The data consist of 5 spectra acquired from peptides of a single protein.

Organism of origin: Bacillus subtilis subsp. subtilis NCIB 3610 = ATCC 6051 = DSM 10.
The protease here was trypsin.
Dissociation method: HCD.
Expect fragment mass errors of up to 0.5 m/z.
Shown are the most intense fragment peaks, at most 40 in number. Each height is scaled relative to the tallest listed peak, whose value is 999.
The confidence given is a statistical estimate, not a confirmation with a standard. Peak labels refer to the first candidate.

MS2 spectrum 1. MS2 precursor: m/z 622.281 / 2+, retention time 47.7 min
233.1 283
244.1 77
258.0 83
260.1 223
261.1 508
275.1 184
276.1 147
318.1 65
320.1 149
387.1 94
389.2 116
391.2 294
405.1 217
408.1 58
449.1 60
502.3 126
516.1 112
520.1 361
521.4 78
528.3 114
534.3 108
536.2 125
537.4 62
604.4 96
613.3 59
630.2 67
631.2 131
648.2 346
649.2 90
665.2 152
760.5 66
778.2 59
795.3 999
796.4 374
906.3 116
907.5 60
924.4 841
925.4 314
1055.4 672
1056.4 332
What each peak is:
y2 260.1
b3 320.1
y6-H2O^2 389.2
y3 391.2
b4 449.1
y4-H2O 502.3
y4 520.1
y8^2 528.3
precursor-H2O^2 613.3
y5-H2O 630.2
y5-NH3 631.2
y5 648.2
y5 iso1 649.2
y6-NH3 778.2
y6 795.3
y6 iso1 796.4
y7-H2O 906.3
y7-H2O iso1 907.5
y7 924.4
y7 iso1 925.4
y8 1055.4
y8 iso1 1056.4
Possible peptides:
1. GMMEFQEMLK (0.99)

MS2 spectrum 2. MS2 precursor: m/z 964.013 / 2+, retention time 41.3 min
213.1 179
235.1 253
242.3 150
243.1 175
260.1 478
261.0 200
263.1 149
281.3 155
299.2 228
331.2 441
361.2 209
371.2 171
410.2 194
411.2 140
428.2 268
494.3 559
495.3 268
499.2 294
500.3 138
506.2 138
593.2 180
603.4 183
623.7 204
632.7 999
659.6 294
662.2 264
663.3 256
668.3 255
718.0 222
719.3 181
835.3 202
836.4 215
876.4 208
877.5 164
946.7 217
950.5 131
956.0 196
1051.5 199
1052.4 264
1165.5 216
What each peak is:
y2-NH3 243.1
y2 260.1
b3 299.2
y3 331.2
b4-H2O 410.2
b4 428.2
y4 494.3
b5 499.2
y5 593.2
b6 662.2
y8 835.3
b8 876.4
y9 950.5
y10 1051.5
Possible peptides:
1. KGLEAYTLTDNGAVYAIK (0.99)

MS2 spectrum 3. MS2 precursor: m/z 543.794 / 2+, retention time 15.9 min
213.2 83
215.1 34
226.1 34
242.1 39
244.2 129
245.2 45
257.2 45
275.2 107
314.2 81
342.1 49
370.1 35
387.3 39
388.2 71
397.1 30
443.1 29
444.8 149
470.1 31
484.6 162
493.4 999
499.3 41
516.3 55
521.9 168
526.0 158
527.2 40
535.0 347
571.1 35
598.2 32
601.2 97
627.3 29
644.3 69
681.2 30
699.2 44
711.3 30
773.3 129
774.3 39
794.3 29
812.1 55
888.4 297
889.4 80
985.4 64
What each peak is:
y2-H2O 257.2
y2 275.2
b3 314.2
y3-H2O 370.1
y6^2 387.3
y3 388.2
b4 443.1
y7^2 444.8
y8^2 493.4
y4-NH3 499.3
y4 516.3
precursor-H2O^2 535.0
b5 571.1
y5-NH3 627.3
y5 644.3
b6-H2O 681.2
b6 699.2
y6 773.3
y6 iso1 774.3
b7-H2O 794.3
y7 888.4
y7 iso1 889.4
y8 985.4
Possible peptides:
1. TPDEQQLKK (0.99)

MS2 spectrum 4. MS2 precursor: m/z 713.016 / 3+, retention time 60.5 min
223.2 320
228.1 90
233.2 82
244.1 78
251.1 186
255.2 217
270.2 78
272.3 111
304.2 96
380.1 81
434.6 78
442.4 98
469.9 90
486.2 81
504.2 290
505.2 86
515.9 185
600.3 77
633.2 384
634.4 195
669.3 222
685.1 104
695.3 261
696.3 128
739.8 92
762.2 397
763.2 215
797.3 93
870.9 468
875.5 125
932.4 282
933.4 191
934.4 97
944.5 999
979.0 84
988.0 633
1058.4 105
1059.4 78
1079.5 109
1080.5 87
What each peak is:
a2 223.2
b2-H2O 233.2
b2 251.1
y2 304.2
b3-H2O 380.1
y4-H2O 486.2
y4 504.2
y4 iso1 505.2
y5 633.2
y12^2 739.8
y6 762.2
y6 iso1 763.2
y13^2 797.3
y14^2 870.9
y7 875.5
y8 932.4
y8 iso1 933.4
b8 1058.4
b8 iso1 1059.4
y9 1079.5
y9 iso1 1080.5
Possible peptides:
1. YSFFDRELFGLEESLER (0.99)

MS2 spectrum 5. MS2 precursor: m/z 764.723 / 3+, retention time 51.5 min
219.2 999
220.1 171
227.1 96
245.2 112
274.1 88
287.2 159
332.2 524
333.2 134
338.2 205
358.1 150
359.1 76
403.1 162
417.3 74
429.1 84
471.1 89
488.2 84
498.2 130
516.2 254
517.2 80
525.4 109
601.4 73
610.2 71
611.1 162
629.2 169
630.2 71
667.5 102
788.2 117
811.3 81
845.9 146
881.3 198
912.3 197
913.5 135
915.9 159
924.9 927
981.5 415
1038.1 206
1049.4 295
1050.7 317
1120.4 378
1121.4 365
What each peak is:
b2 219.2
b3 332.2
y2 338.2
a4 417.3
y8^2 525.4
y10-H2O^2 601.4
y10^2 610.2
y13^2 788.2
y6 811.3
y14^2 845.9
y15^2 881.3
y7 912.3
y16-NH3^2 or y16-H2O^2 915.9
y16^2 924.9
y17^2 981.5
y8 1049.4
b19-H2O^2 1050.7
y9 1120.4
Possible peptides:
1. FALISADELIVAHTNETEYR (0.99)

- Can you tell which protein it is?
  ATP-dependent protease PrkA (prkA, P39134).

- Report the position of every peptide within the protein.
  YSFFDRELFGLEESLER (62-78), KGLEAYTLTDNGAVYAIK (117-134), GMMEFQEMLK (249-258), FALISADELIVAHTNETEYR (281-300), TPDEQQLKK (591-599).

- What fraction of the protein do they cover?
  74 of 631 residues, which is 12%.